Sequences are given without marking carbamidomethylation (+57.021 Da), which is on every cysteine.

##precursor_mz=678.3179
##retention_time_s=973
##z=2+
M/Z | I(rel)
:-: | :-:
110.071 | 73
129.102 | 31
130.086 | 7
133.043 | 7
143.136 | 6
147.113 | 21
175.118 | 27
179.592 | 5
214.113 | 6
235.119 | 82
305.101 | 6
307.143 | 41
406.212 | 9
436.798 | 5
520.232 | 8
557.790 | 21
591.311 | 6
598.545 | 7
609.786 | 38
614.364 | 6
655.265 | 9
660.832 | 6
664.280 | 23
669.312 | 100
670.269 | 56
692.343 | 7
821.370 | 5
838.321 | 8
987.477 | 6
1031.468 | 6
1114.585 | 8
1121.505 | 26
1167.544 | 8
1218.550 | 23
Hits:
1. HPSEQIEEVCK [99%]
Modified residues: only the fixed ones | Elemental formula: C56H90N16O21S | Calculated mass: 1354.6187 Da | Mass error: +1.9 ppm | Bonds covered: 7 of 10 | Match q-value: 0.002 | Taxon: Psylliodes chrysocephalus | Residues the ladder does not order: S3-I6
Peak annotations: {"147.11": "y1+", "307.14": "y2+", "406.21": "y3+", "1121.51": "y9+", "609.79": "y10++", "235.12": "b2+", "692.34": "b6+", "821.37": "b7+", "129.10": "y1-H2O+", "130.09": "y1-NH3+", "1031.47": "b9-H2O+", "669.31": "prec-H2O++", "110.07": "immonium H", "133.04": "immonium C(cam)"}

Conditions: The sample was prepared from Psylliodes chrysocephalus. enzyme=trypsin. The instrument in this experiment was Q Exactive; ions were fragmented by HCD.